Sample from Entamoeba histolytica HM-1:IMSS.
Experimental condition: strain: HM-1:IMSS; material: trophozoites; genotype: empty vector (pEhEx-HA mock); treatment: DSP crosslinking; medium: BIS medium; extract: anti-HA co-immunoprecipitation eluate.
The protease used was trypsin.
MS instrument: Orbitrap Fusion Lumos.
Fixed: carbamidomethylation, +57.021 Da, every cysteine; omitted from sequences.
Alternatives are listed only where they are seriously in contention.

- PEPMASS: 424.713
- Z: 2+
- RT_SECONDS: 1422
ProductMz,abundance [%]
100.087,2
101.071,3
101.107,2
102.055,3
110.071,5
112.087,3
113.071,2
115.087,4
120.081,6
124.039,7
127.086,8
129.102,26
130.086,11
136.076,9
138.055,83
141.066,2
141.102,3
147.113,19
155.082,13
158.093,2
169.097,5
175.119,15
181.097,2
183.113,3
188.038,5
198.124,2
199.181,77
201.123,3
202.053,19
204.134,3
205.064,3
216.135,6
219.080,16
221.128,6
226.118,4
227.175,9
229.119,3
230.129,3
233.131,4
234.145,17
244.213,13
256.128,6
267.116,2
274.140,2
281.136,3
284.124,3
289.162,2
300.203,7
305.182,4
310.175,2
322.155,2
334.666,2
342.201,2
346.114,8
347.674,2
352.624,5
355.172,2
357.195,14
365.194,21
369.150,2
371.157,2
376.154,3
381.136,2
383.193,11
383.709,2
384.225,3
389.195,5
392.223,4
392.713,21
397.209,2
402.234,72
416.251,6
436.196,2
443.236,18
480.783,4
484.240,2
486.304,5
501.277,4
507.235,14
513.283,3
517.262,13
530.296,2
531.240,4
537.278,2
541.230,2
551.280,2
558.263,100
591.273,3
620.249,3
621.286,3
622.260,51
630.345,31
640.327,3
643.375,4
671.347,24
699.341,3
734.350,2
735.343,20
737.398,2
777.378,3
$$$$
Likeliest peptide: AM(+15.99)LDPASK
Probability: 0.99
Calculated mass: 847.4110 Da; Intensity explained: 31%; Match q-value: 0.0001; Taxon: Entamoeba histolytica; Observed mass: 847.411 Da; Residues the ladder does not order: none
Annotation: 101.107 immonium K | 129.102 y1-18 | 130.086 y1-17 | 147.113 y1 | 155.082 b2-64 | 216.135 y2-18 | 219.080 b2 | 234.145 y2 | 256.128 internal PAS | 284.124 internal DPA | 305.182 y3 | 357.195 y7-64^2 | 371.157 internal DPAS | 376.154 internal M(+15.99)LD | 383.193 b4-64 | 384.225 y4-18 | 389.195 y7^2 | 392.713 parent-64^2 | 397.209 internal LDPA | 402.234 y4 | 517.262 y5 | 551.280 b6-64 | 630.345 y6 | 777.378 y7